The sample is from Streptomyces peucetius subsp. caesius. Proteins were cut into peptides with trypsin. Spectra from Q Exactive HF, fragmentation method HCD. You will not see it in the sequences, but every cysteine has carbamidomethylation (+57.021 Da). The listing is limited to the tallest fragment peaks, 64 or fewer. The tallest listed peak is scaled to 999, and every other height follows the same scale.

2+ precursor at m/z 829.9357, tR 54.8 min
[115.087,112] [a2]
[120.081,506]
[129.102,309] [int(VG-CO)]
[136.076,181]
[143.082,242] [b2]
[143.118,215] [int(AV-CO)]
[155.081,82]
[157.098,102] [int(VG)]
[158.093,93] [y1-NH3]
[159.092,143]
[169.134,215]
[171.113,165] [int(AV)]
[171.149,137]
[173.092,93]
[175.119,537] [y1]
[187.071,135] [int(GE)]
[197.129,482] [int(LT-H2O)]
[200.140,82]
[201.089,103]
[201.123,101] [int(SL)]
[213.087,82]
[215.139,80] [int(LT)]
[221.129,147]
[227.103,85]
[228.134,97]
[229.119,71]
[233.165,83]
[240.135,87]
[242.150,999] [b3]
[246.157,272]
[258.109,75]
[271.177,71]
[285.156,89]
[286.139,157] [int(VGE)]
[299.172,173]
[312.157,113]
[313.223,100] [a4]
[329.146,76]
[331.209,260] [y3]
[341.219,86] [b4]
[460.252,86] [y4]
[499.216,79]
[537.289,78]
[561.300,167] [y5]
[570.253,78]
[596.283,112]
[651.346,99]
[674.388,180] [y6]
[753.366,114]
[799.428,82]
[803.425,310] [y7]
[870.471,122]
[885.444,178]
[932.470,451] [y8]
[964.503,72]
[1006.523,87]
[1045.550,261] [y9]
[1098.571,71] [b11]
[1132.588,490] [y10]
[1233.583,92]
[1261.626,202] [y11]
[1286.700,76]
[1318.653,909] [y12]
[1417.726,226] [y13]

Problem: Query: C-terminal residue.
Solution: It is arginine (R).

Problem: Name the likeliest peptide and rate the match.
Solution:
* AAVVGESLEELTEGVR, probability 99%